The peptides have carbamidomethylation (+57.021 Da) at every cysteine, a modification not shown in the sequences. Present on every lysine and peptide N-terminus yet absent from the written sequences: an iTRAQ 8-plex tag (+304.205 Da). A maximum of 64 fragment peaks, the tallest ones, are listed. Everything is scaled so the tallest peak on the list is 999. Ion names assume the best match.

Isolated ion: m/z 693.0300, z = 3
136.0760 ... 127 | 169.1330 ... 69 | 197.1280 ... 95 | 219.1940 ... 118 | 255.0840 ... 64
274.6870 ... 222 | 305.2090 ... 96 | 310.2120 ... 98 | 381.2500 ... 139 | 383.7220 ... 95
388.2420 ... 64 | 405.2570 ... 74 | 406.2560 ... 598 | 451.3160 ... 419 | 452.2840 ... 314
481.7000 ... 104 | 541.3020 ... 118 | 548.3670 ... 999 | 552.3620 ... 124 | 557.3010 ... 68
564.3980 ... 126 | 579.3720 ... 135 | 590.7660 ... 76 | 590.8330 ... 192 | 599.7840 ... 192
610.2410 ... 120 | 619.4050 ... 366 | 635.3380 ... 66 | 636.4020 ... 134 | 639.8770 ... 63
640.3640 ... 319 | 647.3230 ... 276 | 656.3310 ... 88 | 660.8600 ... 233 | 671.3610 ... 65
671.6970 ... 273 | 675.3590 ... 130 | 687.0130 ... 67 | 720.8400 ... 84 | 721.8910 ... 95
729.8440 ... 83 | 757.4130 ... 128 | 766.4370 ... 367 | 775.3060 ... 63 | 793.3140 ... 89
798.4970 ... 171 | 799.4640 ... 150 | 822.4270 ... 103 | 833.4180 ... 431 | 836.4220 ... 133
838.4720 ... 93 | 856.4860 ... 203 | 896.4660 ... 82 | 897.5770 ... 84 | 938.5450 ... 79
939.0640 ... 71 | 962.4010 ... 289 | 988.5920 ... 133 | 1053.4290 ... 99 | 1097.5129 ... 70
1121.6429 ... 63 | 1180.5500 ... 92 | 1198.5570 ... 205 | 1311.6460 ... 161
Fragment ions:
274.6870,y2^2
305.2090,tag ion
383.7220,y4^2
406.2560,b1
451.3160,y1
548.3670,y2
619.4050,y3
671.6970,precursor-CH4SO^3
675.3590,b4
766.4370,y4
822.4270,b5
836.4220,y12^2
1097.5129,b7
1180.5500,b8-H2O
1198.5570,b8
1311.6460,b9
Potential peptides:
1) TPGDFGW[+31.9898]TLM[+15.9949]APK (85%)
Mass error: -6.2 ppm; Backbone bonds with an ion: 9 of 12; From protein: Protein fucoxanthin chlorophyll a/c protein (Lhcr14, B7G503); Position in protein: 146-158; Neutral mass: 2076.068 Da

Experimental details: Species sampled: Phaeodactylum tricornutum. Sample conditions: material: cells. Digested with trypsin. Data were collected on LTQ Orbitrap Velos.